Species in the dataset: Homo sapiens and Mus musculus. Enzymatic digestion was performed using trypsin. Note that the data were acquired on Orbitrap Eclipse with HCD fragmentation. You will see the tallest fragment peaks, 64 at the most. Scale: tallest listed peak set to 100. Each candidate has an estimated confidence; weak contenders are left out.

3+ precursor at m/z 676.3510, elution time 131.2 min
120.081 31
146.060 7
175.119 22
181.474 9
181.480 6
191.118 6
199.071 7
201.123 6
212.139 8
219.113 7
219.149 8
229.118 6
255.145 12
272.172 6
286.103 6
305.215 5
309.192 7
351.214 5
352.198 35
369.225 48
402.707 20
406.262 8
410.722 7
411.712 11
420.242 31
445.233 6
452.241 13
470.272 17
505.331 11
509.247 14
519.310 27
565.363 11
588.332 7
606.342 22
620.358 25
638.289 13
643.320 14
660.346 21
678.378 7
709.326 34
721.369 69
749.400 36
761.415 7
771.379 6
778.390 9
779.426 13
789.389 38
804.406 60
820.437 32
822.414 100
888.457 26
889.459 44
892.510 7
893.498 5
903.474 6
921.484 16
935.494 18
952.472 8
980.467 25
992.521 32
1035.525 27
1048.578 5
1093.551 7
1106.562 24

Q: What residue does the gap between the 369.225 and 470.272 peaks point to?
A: The observed gap, 101.047, agrees with the residue mass of threonine (T), 101.048.

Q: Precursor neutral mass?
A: 2026.031 Da, obtained as 3 × (m/z − 1.00728).

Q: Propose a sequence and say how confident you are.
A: (tmtpro)-DVSDTVAFVEW(kyn)TPPR
Reliability: 90%

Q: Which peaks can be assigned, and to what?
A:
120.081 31 imm(F)
146.060 7 unknown
175.119 22 y1
181.474 9 unknown
181.480 6 unknown
191.118 6 internal AF-CO
199.071 7 unknown
201.123 6 internal TV
212.139 8 unknown
219.113 7 internal AF
219.149 8 unknown
229.118 6 internal VE
255.145 12 y2-NH3
272.172 6 y2
286.103 6 unknown
305.215 5 cleaved tag
309.192 7 unknown
351.214 5 y3-H2O
352.198 35 y3-NH3
369.225 48 y3
402.707 20 unknown
406.262 8 unknown
410.722 7 unknown
411.712 11 unknown
420.242 31 b1
445.233 6 unknown
452.241 13 unknown
470.272 17 y4
505.331 11 unknown
509.247 14 unknown
519.310 27 b2
565.363 11 unknown
588.332 7 b3-H2O
606.342 22 b3
620.358 25 unknown
638.289 13 unknown
643.320 14 y5-NH3
660.346 21 y5
678.378 7 unknown
709.326 34 unknown
721.369 69 b4
749.400 36 unknown
761.415 7 unknown
771.379 6 y6-H2O
778.390 9 unknown
779.426 13 unknown
789.389 38 y6
804.406 60 y14++
820.437 32 unknown
822.414 100 b5
888.457 26 y7
889.459 44 unknown
892.510 7 unknown
893.498 5 unknown
903.474 6 b6-H2O
921.484 16 b6
935.494 18 unknown
952.472 8 unknown
980.467 25 unknown
992.521 32 b7
1035.525 27 y8
1048.578 5 unknown
1093.551 7 unknown
1106.562 24 y9

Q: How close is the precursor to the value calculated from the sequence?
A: We calculate m/z 676.3517, so the error is -1.0 ppm.

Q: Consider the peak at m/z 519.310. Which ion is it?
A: m/z 519.310 is identified as b2, representing the first 2 residues (DV), charge 1+.

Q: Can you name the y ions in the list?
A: y1, y2, y3, y4, y5, y6, y7, y8, y9 and y14.